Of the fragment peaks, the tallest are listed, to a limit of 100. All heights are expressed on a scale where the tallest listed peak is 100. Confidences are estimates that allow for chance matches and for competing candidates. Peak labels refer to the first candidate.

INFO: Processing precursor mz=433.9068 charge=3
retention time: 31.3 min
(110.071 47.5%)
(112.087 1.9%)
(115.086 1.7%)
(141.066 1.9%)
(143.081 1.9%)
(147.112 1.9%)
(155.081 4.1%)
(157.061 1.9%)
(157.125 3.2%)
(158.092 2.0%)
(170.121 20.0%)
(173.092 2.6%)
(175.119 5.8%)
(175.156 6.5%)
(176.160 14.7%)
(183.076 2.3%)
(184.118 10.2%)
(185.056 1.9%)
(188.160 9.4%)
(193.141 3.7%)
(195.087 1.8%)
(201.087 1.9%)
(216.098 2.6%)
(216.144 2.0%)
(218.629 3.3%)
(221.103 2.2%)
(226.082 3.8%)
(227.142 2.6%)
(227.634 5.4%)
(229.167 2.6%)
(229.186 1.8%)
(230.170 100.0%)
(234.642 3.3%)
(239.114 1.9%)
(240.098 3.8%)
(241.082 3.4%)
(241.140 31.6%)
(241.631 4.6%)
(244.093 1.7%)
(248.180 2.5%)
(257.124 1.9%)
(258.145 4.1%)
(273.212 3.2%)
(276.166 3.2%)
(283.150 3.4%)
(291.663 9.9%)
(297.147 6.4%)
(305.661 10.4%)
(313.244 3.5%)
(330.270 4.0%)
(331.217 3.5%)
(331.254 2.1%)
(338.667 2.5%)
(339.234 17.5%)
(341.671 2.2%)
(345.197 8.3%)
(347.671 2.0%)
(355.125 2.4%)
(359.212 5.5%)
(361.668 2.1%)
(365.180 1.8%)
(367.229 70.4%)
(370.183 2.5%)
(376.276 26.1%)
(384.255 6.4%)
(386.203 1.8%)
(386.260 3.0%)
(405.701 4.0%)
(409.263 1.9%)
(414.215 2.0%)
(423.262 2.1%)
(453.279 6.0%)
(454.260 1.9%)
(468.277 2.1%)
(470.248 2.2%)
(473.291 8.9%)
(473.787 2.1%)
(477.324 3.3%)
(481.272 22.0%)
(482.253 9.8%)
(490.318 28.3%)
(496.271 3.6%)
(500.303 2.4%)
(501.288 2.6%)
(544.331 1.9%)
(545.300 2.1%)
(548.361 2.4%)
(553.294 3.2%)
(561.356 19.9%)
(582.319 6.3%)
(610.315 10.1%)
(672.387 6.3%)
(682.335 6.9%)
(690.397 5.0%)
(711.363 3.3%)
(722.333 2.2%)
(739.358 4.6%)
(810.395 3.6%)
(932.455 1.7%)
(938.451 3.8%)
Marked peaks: {"376.276": "y1 +K[+229.1629]", "490.318": "y2 +N", "561.356": "y3 +A", "690.397": "y4 +E", "367.229": "b1 +[+229.1629]-H", "184.118": "b1^2", "481.272": "b2 +N", "241.140": "b2^2", "610.315": "b3 +E", "305.661": "b3^2", "739.358": "b4 +E", "370.183": "b4^2", "810.395": "b5 +A", "405.701": "b5^2", "473.291": "y2-NH3", "544.331": "y3-NH3", "672.387": "y4-H2O", "297.147": "b3-NH3^2", "722.333": "b4-NH3", "361.668": "b4-NH3^2", "339.234": "a1", "453.279": "a2", "582.319": "a3", "711.363": "a4", "173.092": "int. EA-CO", "183.076": "int. EA-H2O", "201.087": "int. EA", "216.098": "int. NE-CO", "226.082": "int. NE-H2O", "244.093": "int. NE", "110.071": "imm(H)", "230.170": "whole tag"}
Likeliest peptide: [+229.1629]-HNEEANK[+229.1629] 0.99
Formula: C49[13C]8H92N14[15N]2O18
Calculated monoisotopic mass: 1298.6985 Da
Precursor mass error: +0.1 ppm
Share of listed intensity explained: 65%
Cleavages seen: 6 of 6
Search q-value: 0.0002
Residues whose order the peaks leave open: none

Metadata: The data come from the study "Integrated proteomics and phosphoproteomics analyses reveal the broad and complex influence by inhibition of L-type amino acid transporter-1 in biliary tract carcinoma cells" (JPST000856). Source species: Homo sapiens. Four biliary tract cancer cell lines were treated with the LAT1-specific inhibitor JPH203 to examine changes in protein expression and phosphorylation signalling. Treated and control samples of each cell line were labelled with tandem mass tags and analysed as whole proteome and as IMAC-enriched phosphoproteome, each labelled set split into several fractions. The digesting enzyme was trypsin. Spectra from Q Exactive.